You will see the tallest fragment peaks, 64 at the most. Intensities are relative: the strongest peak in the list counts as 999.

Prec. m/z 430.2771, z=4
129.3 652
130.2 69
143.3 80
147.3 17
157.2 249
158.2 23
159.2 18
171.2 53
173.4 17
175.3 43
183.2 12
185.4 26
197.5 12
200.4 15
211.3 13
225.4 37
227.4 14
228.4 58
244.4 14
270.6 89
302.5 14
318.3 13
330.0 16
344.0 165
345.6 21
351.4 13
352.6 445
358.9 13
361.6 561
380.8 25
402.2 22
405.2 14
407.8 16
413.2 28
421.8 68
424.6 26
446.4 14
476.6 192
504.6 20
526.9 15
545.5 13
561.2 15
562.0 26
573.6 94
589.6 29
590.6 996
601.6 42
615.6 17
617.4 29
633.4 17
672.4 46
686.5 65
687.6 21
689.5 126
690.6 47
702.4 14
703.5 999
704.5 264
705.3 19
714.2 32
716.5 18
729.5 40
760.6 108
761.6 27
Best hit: FITDLLVKVKTISLK (0.85) / anything else (0.15)
Formula: C82H144N18O21; Matched intensity: 57%; Bond coverage: 4 of 14; Protein: Olfactory receptor (Or4b1b, Q8VGN8); Residues: 79-93; Taxon: Mus musculus; Measured neutral mass: 1717.079 Da
Annotated peaks: y1-H2O+ = 129.3 | b6++ = 352.6 | b5+ = 590.6 | y6+ = 689.5 | y6+ isotope = 690.6 | b6+ = 703.5 | b6+ isotope = 704.5 | y13++ = 729.5

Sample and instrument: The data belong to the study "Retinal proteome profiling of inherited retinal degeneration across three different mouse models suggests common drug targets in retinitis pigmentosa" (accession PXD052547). The sample derives from Mus musculus. The study profiles the retinal proteome of three inherited retinal degeneration mouse models (rd10, RhoP23H/WT and Rpe65 knockout) against age- and sex-matched wild-type mice to find shared disease pathways and drug targets in retinitis pigmentosa. Cohorts were raised at two institutions and measured in three facilities with data-dependent or data-independent acquisition. The runs here are P23H heterozygous retinas from one data-dependent acquisition cohort. Protein cleavage by trypsin. Acquisition: HCD on Orbitrap Fusion Lumos. Fragment tolerance: 0.5 m/z.